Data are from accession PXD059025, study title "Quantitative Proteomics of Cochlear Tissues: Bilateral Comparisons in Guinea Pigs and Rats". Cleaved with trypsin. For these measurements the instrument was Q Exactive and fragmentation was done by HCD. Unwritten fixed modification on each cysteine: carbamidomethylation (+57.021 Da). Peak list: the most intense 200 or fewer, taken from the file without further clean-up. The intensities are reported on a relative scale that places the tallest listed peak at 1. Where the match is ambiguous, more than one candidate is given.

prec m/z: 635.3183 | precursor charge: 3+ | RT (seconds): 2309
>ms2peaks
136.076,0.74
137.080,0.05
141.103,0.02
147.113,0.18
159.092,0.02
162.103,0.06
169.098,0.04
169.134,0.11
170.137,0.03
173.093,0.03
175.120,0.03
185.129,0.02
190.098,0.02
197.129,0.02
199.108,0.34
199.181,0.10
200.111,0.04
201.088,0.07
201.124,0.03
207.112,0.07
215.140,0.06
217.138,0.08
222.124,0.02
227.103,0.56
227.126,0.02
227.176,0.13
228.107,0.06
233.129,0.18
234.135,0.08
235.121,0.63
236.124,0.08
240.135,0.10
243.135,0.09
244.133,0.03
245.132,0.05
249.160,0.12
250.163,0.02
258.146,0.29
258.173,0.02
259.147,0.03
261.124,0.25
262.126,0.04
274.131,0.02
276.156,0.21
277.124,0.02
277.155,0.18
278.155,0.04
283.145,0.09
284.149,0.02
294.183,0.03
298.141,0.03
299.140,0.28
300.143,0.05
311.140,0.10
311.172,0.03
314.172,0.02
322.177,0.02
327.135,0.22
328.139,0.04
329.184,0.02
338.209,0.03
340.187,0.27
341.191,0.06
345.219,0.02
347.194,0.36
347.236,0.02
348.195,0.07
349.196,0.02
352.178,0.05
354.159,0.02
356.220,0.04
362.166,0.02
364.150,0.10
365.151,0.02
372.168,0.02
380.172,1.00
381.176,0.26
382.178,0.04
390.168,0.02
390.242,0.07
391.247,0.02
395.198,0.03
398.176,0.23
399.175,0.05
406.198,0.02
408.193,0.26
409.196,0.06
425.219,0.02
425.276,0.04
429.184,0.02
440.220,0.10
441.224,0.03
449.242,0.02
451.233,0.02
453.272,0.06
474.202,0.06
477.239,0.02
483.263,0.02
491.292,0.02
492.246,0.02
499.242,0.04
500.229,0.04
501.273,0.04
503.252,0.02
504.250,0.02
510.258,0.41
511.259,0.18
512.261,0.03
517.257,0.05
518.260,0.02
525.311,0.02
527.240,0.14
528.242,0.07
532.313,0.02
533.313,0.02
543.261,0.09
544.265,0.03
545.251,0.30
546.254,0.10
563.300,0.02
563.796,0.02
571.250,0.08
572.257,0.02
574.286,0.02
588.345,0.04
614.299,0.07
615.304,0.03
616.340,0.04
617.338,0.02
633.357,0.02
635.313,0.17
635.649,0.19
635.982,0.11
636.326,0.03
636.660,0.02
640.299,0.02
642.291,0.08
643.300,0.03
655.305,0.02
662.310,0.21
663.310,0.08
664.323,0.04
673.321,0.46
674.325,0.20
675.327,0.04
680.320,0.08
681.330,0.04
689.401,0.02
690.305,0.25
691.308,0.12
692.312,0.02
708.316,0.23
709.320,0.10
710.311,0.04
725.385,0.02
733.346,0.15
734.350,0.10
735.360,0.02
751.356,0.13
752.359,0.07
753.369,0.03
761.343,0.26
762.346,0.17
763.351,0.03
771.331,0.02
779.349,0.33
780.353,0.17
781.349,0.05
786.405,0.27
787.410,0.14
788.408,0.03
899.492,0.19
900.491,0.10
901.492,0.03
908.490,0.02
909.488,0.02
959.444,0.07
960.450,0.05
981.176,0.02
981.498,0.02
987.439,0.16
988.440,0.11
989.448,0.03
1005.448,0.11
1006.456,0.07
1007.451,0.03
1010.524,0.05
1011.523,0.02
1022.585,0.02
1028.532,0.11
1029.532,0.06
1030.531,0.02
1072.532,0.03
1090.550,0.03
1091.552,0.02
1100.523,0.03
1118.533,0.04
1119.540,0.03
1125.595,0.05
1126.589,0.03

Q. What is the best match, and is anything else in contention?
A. HPYFYAPELLYYAEK [confident]

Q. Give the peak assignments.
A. 147.113 [y(1)] | 276.156 [y(2)] | 347.194 [y(3)] | 510.258 [y(4)] | 673.321 [y(5)] | 786.405 [y(6)] | 899.492 [y(7)] | 1028.532 [y(8)] | 1125.595 [y(9)] | 563.300 [y(9)^2+] | 235.121 [b(2)] | 545.251 [b(4)] | 708.316 [b(5)] | 779.349 [b(6)] | 1005.448 [b(8)] | 1118.533 [b(9)] | 258.146 [y(2)-H2O] | 329.184 [y(3)-H2O] | 492.246 [y(4)-H2O] | 655.305 [y(5)-H2O] | 1010.524 [y(8)-H2O] | 380.172 [b(3)-H2O] | 527.240 [b(4)-H2O] | 690.305 [b(5)-H2O] | 761.343 [b(6)-H2O] | 987.439 [b(8)-H2O] | 1100.523 [b(9)-H2O] | 517.257 [a(4)] | 680.320 [a(5)] | 751.356 [a(6)] | 635.313 [p^3+] | 141.103 [int(AP-CO)] | 169.098 [int(AP)] | 173.093 [int(AE-CO)] | 199.108 [int(PE-CO)] | 199.181 [int(LL-CO)] | 201.088 [int(AE)] | 215.140 [int(EL-CO)] | 227.103 [int(PE)] | 227.176 [int(LL)] | 233.129 [int(PY-CO)] | 243.135 [int(EL)] | 249.160 [int(LY-CO)] | 261.124 [int(PY)] | 277.155 [int(LY)] | 283.145 [int(YF-CO)] | 298.141 [int(APE)] | 299.140 [int(YY-CO)] | 311.140 [int(YF)] | 322.177 [int(PEL-H2O)] | 327.135 [int(YY)] | 338.209 [int(ELL-H2O)] | 340.187 [int(PEL)] | 356.220 [int(ELL)] | 364.150 [int(YAE)] | 382.178 [int(FYA)] | 390.242 [int(LLY)] | 408.193 [int(PYF)] | 440.220 [int(LYY)] | 453.272 [int(PELL)] | 474.202 [int(YFY)] | 511.259 [int(LYYA)] | 616.340 [int(PELLY)] | 642.291 [int(PYFYA)] | 136.076 [Y immonium] | 137.080 [Y immonium isotope] | 200.111 [int(PE-CO) isotope] | 228.107 [int(PE) isotope] | 236.124 [b(2) isotope] | 250.163 [int(LY-CO) isotope] | 259.147 [y(2)-H2O isotope] | 262.126 [int(PY) isotope] | 284.149 [int(YF-CO) isotope] | 300.143 [int(YY-CO) isotope] | 328.139 [int(YY) isotope] | 341.191 [int(PEL) isotope] | 348.195 [y(3) isotope] | 349.196 [y(3) 2nd isotope] | 365.151 [int(YAE) isotope] | 381.176 [b(3)-H2O isotope] | 391.247 [int(LLY) isotope] | 409.196 [int(PYF) isotope] | 441.224 [int(LYY) isotope] | 512.261 [int(LYYA) isotope] | 518.260 [a(4) isotope] | 528.242 [b(4)-H2O isotope] | 546.254 [b(4) isotope] | 617.338 [int(PELLY) isotope] | 635.649 [p^3+ isotope] | 635.982 [p^3+ 2nd isotope] | 643.300 [int(PYFYA) isotope] | 674.325 [y(5) isotope] | 675.327 [y(5) 2nd isotope] | 691.308 [b(5)-H2O isotope] | 692.312 [b(5)-H2O 2nd isotope] | 709.320 [b(5) isotope] | 752.359 [a(6) isotope] | 753.369 [a(6) 2nd isotope] | 762.346 [b(6)-H2O isotope] | 763.351 [b(6)-H2O 2nd isotope] | 780.353 [b(6) isotope] | 787.410 [y(6) isotope] | 788.408 [y(6) 2nd isotope] | 900.491 [y(7) isotope] | 901.492 [y(7) 2nd isotope] | 988.440 [b(8)-H2O isotope] | 989.448 [b(8)-H2O 2nd isotope] | 1006.456 [b(8) isotope] | 1007.451 [b(8) 2nd isotope] | 1011.523 [y(8)-H2O isotope] | 1029.532 [y(8) isotope] | 1030.531 [y(8) 2nd isotope] | 1119.540 [b(9) isotope]